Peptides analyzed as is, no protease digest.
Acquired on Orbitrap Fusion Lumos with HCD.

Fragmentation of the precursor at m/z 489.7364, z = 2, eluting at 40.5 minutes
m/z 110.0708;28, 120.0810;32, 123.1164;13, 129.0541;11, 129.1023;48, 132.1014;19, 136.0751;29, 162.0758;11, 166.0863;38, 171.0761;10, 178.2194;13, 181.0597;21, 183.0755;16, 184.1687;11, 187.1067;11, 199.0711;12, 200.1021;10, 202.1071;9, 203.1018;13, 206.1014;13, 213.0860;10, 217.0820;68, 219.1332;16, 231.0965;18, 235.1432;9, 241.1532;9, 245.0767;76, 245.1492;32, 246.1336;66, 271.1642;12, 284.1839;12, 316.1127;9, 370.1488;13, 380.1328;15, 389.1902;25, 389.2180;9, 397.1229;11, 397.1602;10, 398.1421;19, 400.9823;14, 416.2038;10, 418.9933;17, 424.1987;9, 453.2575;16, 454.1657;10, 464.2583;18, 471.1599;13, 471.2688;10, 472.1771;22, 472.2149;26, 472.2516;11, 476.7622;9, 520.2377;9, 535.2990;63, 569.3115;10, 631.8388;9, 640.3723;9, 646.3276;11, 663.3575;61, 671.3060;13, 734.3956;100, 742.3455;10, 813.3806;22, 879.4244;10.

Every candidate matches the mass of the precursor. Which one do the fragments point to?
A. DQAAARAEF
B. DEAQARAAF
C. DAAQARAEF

(B)

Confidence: 99%
Labelled peaks: 120.0810 Imm-F, 166.0863 y1, 217.0820 a2, 245.0767 b2, 316.1127 b3, 464.2583 y4, 535.2990 y5, 646.3276 y6-NH3, 663.3575 y6, 671.3060 b6, 734.3956 y7, 742.3455 b7, 813.3806 b8